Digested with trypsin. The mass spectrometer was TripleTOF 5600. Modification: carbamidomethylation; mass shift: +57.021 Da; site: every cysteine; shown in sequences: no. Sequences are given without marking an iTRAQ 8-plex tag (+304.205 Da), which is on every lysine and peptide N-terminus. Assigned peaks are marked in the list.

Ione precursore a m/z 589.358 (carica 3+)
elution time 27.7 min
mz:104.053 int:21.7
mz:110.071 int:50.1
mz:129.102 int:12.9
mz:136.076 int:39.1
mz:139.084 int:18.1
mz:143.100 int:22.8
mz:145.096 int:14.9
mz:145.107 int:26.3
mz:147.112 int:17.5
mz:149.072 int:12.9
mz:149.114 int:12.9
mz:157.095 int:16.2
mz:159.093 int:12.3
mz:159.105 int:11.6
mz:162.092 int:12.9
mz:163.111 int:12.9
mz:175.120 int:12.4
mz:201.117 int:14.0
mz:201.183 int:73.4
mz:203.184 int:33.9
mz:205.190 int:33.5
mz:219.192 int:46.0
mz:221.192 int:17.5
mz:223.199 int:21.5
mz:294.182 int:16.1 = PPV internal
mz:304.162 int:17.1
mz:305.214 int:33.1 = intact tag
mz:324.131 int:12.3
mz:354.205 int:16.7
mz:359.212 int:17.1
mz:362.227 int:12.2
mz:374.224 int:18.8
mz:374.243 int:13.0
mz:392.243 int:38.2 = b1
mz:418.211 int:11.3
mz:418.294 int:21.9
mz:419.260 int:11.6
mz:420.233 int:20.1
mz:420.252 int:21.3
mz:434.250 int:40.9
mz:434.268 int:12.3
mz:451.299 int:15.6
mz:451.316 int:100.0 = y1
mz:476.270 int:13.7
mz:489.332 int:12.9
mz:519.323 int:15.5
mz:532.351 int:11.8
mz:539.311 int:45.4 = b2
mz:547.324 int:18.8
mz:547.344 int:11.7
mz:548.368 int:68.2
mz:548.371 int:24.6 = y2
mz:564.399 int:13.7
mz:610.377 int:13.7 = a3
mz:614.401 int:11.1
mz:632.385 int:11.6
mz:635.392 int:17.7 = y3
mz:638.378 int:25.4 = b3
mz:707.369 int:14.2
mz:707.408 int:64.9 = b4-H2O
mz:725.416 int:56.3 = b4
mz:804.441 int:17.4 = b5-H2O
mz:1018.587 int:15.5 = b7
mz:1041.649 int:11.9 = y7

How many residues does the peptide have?
Number of residues: 11.

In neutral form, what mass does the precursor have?
Using (m/z − 1.00728) × 3, the mass is 1765.052 Da.

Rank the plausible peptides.
SFVSPPVLSPK
Chance of being right: 0.99